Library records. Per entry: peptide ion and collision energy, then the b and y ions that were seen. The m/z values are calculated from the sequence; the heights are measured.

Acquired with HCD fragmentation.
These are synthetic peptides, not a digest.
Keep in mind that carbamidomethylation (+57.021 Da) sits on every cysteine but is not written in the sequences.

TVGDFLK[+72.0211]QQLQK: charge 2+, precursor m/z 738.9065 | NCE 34
147.113 (278) [y1]
201.123 (589) [b2]
258.145 (302) [b3]
275.171 (171) [y2]
373.172 (134) [b4]
388.255 (195) [y3]
479.290 (28) [y7 2+]
516.314 (263) [y4]
520.240 (67) [b5]
552.824 (20) [y8 2+]
633.324 (169) [b6]
644.373 (408) [y5]
833.440 (44) [b7]
844.489 (766) [y6]
957.573 (436) [y7]
1104.641 (282) [y8]
1202.642 (65) [b10]
1219.668 (122) [y9]
1276.690 (1000) [y10]
1375.758 (19) [y11]

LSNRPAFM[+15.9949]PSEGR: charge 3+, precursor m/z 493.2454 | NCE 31
175.119 (97) [y1]
181.095 (9) [y3 2+]
201.123 (78) [b2]
232.140 (133) [y2]
236.137 (9) [b4 2+]
273.138 (171) [y5 2+]
320.182 (17) [b6 2+]
346.655 (20) [y6 2+]
361.183 (43) [y3]
393.716 (123) [b7 2+]
420.189 (15) [y7 2+]
448.215 (88) [y4]
467.234 (124) [b8 2+]
471.267 (67) [b4]
504.234 (6) [y9 2+]
545.268 (1000) [y5]
568.320 (1) [b5]
582.285 (12) [y10 2+]
639.306 (223) [y11 2+]
639.357 (87) [b6]
682.822 (356) [y12 2+]
692.303 (33) [y6]
786.426 (301) [b7]
839.372 (16) [y7]
910.409 (2) [y8]
933.461 (14) [b8]
1007.461 (23) [y9]

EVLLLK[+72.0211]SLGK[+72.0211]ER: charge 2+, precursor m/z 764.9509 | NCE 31
175.119 (334) [y1]
229.118 (948) [b2]
304.162 (175) [y2]
342.202 (693) [b3]
455.286 (276) [b4]
481.269 (79) [y7 2+]
504.278 (187) [y3]
537.811 (42) [y8 2+]
561.299 (632) [y4]
568.370 (80) [b5]
594.353 (6) [y9 2+]
650.895 (15) [y10 2+]
674.383 (293) [y5]
677.895 (21) [b11 2+]
761.415 (1000) [y6]
768.487 (5) [b6]
855.519 (19) [b7]
961.531 (993) [y7]
1025.624 (6) [b9]
1074.615 (672) [y8]
1187.699 (346) [y9]
1225.740 (10) [b10]
1300.783 (119) [y10]
1354.783 (20) [b11]

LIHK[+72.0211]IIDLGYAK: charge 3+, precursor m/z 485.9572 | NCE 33
147.113 (563) [y1]
218.150 (660) [y2]
227.175 (131) [b2]
282.679 (46) [b4 2+]
339.221 (53) [b5 2+]
364.234 (405) [b3]
381.213 (183) [y3]
438.235 (870) [y4]
551.319 (562) [y5]
564.350 (1000) [b4]
615.348 (96) [y10 2+]
666.346 (833) [y6]
677.434 (545) [b5]
779.430 (176) [y7]
790.519 (66) [b6]
905.545 (151) [b7]

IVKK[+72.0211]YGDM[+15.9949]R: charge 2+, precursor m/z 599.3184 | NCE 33
175.119 (314) [y1]
213.160 (1000) [b2]
322.154 (700) [y2]
437.181 (61) [y3]
494.203 (667) [y4]
657.266 (763) [y5]
857.382 (165) [y6]
985.477 (363) [y7]

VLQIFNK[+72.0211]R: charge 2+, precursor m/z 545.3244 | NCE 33
175.119 (209) [y1]
213.160 (246) [b2]
318.677 (81) [y4 2+]
341.218 (256) [b3]
375.235 (99) [y2]
489.278 (269) [y3]
495.790 (16) [y7 2+]
636.346 (1000) [y4]
749.430 (885) [y5]
877.489 (873) [y6]
990.573 (111) [y7]

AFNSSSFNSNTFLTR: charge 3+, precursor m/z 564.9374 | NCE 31
175.119 (1000) [y1]
219.113 (657) [b2]
268.663 (18) [y4 2+]
276.167 (360) [y2]
333.156 (225) [b3]
389.251 (573) [y3]
420.188 (43) [b4]
536.319 (734) [y4]
550.280 (96) [y9 2+]
594.252 (20) [b6]
637.312 (43) [y11 2+]
637.367 (402) [y5]
741.320 (19) [b7]
751.410 (206) [y6]
838.442 (170) [y7]
942.395 (41) [b9]
952.485 (81) [y8]

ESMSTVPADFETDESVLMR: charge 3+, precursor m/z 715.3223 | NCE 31
175.119 (1000) [y1]
217.082 (346) [b2]
259.660 (35) [y4 2+]
303.176 (38) [y5 2+]
306.159 (177) [y2]
348.122 (42) [b3]
419.243 (458) [y3]
435.154 (47) [b4]
475.734 (12) [y8 2+]
518.312 (121) [y4]
536.202 (36) [b5]
605.344 (412) [y5]
635.271 (172) [b6]
671.303 (94) [y11 2+]
732.323 (36) [b7]
734.387 (560) [y6]
755.348 (211) [y13 2+]
849.413 (521) [y7]
950.461 (931) [y8]
964.442 (108) [y17 2+]
1079.504 (199) [y9]
1226.572 (87) [y10]
1341.599 (71) [y11]
1412.636 (40) [y12]
1509.689 (28) [y13]

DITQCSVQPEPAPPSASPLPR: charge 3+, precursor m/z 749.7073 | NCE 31
175.119 (172) [y1]
229.118 (67) [b2]
241.658 (23) [y4 2+]
330.166 (75) [b3]
385.256 (309) [y3]
412.735 (128) [y8 2+]
461.261 (1000) [y9 2+]
482.309 (27) [y4]
545.306 (142) [y11 2+]
569.341 (30) [y5]
618.255 (71) [b5]
658.354 (60) [y13 2+]
705.287 (34) [b6]
727.410 (57) [y7]
804.356 (32) [b7]
824.462 (161) [y8]
921.515 (341) [y9]
932.414 (34) [b8]
992.552 (23) [y10]
1029.467 (7) [b9]
1089.605 (219) [y11]
1158.510 (14) [b10]
1218.648 (15) [y12]
1255.562 (6) [b11]
1315.700 (68) [y13]
1326.599 (21) [b12]

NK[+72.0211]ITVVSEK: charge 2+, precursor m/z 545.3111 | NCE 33
147.113 (406) [y1]
276.155 (76) [y2]
315.166 (962) [b2]
363.187 (479) [y3]
428.250 (139) [b3]
462.256 (306) [y4]
488.290 (37) [y8 2+]
529.298 (19) [b4]
561.324 (168) [y5]
662.372 (875) [y6]
775.456 (1000) [y7]
975.572 (65) [y8]

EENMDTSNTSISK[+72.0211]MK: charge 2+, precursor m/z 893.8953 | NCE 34
147.113 (345) [y1]
259.092 (342) [b2]
278.153 (504) [y2]
373.135 (429) [b3]
478.269 (532) [y3]
565.301 (1000) [y4]
765.417 (610) [y6]
866.465 (480) [y7]
980.508 (524) [y8]
1067.540 (557) [y9]
1168.588 (748) [y10]
1283.615 (864) [y11]